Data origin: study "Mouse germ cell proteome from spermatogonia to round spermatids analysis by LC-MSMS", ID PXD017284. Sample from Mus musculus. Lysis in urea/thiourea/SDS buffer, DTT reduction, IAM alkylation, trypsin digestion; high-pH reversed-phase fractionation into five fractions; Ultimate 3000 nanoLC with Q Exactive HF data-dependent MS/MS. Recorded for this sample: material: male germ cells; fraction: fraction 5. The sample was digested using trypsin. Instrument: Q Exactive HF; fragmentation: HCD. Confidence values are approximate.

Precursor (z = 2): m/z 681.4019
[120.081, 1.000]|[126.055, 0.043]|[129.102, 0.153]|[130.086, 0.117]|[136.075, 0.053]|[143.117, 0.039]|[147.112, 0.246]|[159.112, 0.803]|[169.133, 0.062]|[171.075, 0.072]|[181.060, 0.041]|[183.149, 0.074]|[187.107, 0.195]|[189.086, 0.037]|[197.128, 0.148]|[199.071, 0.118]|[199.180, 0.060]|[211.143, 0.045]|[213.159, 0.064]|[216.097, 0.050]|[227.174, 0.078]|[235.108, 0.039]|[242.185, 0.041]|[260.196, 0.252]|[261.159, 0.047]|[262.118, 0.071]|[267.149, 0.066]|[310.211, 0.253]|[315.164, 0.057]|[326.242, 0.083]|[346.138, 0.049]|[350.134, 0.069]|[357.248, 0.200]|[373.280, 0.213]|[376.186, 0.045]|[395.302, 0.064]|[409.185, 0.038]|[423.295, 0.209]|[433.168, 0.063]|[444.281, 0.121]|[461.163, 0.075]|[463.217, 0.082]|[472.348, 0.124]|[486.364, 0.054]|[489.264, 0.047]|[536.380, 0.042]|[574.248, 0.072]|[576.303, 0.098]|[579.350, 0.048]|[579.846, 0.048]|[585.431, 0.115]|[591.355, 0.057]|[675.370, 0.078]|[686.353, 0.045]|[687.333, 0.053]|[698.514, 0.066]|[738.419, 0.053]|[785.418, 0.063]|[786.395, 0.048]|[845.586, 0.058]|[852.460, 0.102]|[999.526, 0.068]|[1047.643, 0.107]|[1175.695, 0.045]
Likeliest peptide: SVQSDFLLVILK
Probability correct: 0.99
Other contenders: n/a
Modified residues: none; Molecular formula: C64H108N14O18; Monoisotopic mass: 1360.7966 Da; Explained intensity: 63%; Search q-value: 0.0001; Source protein: ATP-dependent RNA helicase DHX29 (Dhx29, Q6PGC1); Measured neutral mass: 1360.789 Da
Peak identities:
[120.081, 1.000] <immonium F>|[126.055, 0.043] <n/a>|[129.102, 0.153] <y1-H2O>|[130.086, 0.117] <y1-NH3>|[136.075, 0.053] <n/a>|[143.117, 0.039] <n/a>|[147.112, 0.246] <y1>|[159.112, 0.803] <a2>|[169.133, 0.062] <n/a>|[171.075, 0.072] <n/a>|[181.060, 0.041] <n/a>|[183.149, 0.074] <n/a>|[187.107, 0.195] <b2>|[189.086, 0.037] <n/a>|[197.128, 0.148] <n/a>|[199.071, 0.118] <n/a>|[199.180, 0.060] <internal LL-CO>|[211.143, 0.045] <n/a>|[213.159, 0.064] <internal LV>|[216.097, 0.050] <internal QS>|[227.174, 0.078] <internal LL>|[235.108, 0.039] <n/a>|[242.185, 0.041] <y2-H2O>|[260.196, 0.252] <y2>|[261.159, 0.047] <internal FL>|[262.118, 0.071] <n/a>|[267.149, 0.066] <n/a>|[310.211, 0.253] <n/a>|[315.164, 0.057] <b3>|[326.242, 0.083] <internal LLV>|[346.138, 0.049] <n/a>|[350.134, 0.069] <internal SDF>|[357.248, 0.200] <n/a>|[373.280, 0.213] <y3>|[376.186, 0.045] <internal DFL>|[395.302, 0.064] <n/a>|[409.185, 0.038] <n/a>|[423.295, 0.209] <y7^2>|[433.168, 0.063] <n/a>|[444.281, 0.121] <n/a>|[461.163, 0.075] <n/a>|[463.217, 0.082] <internal SDFL>|[472.348, 0.124] <y4>|[486.364, 0.054] <n/a>|[489.264, 0.047] <n/a>|[536.380, 0.042] <n/a>|[574.248, 0.072] <n/a>|[576.303, 0.098] <n/a>|[579.350, 0.048] <y10-H2O^2>|[579.846, 0.048] <y10-H2O^2 isotope>|[585.431, 0.115] <y5>|[591.355, 0.057] <n/a>|[675.370, 0.078] <n/a>|[686.353, 0.045] <n/a>|[687.333, 0.053] <n/a>|[698.514, 0.066] <y6>|[738.419, 0.053] <n/a>|[785.418, 0.063] <n/a>|[786.395, 0.048] <n/a>|[845.586, 0.058] <y7>|[852.460, 0.102] <n/a>|[999.526, 0.068] <n/a>|[1047.643, 0.107] <y9>|[1175.695, 0.045] <y10>